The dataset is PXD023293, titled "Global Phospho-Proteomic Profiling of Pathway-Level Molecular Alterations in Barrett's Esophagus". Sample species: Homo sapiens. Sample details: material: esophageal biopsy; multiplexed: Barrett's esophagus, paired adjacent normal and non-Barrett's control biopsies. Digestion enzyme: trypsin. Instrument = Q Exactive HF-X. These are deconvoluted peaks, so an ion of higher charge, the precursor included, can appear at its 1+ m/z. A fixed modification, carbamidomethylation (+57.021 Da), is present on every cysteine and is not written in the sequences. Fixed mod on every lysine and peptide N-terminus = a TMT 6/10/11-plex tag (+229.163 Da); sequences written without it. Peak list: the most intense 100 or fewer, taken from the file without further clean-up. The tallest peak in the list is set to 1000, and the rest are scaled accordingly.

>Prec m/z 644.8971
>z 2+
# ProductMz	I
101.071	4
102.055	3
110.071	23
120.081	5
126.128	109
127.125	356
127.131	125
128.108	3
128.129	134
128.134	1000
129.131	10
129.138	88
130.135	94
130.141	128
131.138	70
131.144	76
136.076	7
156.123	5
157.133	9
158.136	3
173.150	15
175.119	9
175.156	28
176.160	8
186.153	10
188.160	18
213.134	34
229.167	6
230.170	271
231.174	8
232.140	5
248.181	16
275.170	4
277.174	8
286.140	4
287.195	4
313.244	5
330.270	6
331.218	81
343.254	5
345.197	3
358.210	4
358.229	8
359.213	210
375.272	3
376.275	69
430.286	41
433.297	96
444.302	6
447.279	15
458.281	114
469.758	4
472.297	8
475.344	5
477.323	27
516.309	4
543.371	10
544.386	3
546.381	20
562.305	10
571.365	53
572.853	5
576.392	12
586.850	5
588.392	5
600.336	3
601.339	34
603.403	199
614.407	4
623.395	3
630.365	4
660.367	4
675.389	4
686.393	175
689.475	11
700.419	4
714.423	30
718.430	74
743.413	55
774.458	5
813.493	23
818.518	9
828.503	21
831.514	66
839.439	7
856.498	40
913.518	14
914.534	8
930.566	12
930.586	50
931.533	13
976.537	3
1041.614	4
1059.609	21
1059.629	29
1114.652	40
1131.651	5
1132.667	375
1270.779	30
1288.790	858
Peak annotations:
376.28  y1
433.30  y2
546.38  y3
603.40  y4
718.43  y5
831.51  y6
930.59  y7
359.21  b1
458.28  b2
571.37  b3
686.39  b4
743.41  b5
856.50  b6
913.52  b7
331.22  a1
430.29  a2
543.37  a3
828.50  a6
1288.79  parent
286.14  int(LN[Deamidated]G)
102.06  immonium E
230.17  tag ion
126.13  reporter
127.13  reporter
127.13  reporter
128.13  reporter
128.13  reporter
129.13  reporter
129.14  reporter
130.14  reporter
130.14  reporter
131.14  reporter
131.14  reporter
231.17  tag ion iso1
Candidate: EVLN[Deamidated]GLGK
Match probability: 99%
PTMs: deamidation on N4
Formula: C52[13C]8H103N11[15N]2O17
Calculated mass: 1287.7804 Da
Precursor error: -0.6 ppm
Cleavages seen: 7 of 7
Protein: Amine oxidase [flavin-containing] A (MAOA, P21397)
Position in protein: 458-465
Protein's organism: Homo sapiens
Neutral mass: 1287.780 Da
Order not fixed by the main ion series: none